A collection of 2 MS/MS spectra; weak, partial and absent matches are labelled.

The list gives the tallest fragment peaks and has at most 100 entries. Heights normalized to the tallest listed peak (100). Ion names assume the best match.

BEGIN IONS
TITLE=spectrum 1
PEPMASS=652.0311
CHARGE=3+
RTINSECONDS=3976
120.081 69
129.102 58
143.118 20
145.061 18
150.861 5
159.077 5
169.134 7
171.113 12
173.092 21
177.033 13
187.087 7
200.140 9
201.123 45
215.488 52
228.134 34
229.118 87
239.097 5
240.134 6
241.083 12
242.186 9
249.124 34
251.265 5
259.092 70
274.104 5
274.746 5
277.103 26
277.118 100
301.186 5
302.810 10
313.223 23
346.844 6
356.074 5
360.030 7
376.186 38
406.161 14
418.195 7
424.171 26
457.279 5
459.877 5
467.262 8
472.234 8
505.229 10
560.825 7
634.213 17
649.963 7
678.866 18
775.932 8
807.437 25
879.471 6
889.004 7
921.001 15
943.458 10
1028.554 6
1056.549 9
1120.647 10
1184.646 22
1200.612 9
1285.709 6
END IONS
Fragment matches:
173.09	y2
301.19	y3
678.87	y13^2
807.44	y16^2
921.00	y19^2
171.11	b2
228.13	b3
889.00	y19-CH4SO^2
143.12	a2
200.14	a3
Proposed peptide: IGGIGTVPVGRVETGM(ox)IKPG (good)
Theoretical neutral mass: 1953.0717 Da | Mass error: -0.1 ppm | Cleavage: one end was not made by the enzyme

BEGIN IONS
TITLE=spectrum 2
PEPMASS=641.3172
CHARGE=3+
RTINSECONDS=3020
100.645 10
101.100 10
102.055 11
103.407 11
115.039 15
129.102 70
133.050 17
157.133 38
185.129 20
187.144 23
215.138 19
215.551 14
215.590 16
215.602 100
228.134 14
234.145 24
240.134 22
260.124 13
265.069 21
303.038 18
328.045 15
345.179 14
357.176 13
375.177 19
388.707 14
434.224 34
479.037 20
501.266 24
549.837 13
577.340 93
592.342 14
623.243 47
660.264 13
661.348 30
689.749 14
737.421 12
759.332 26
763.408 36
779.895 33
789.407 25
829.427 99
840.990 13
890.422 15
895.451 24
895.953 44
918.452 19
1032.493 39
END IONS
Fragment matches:
234.15	y2
434.22	y4
661.35	y6
789.41	y7
918.45	y8
1032.49	y9
890.42	b8
129.10	y1-H2O
345.18	y3-H2O
660.26	b6-H2O
759.33	b7-H2O
102.06	a1
357.18	internal INE
Proposed peptide: EM(ox)KESGVINEQNLAESK (tentative) or EM(ox)KESGVINEQNIAESK (tentative)
Leucine and isoleucine cannot be told apart here.

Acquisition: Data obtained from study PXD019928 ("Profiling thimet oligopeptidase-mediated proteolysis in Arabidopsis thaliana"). The sample material stems from Arabidopsis thaliana. Protease used: trypsin. Recorded on Q Exactive HF-X.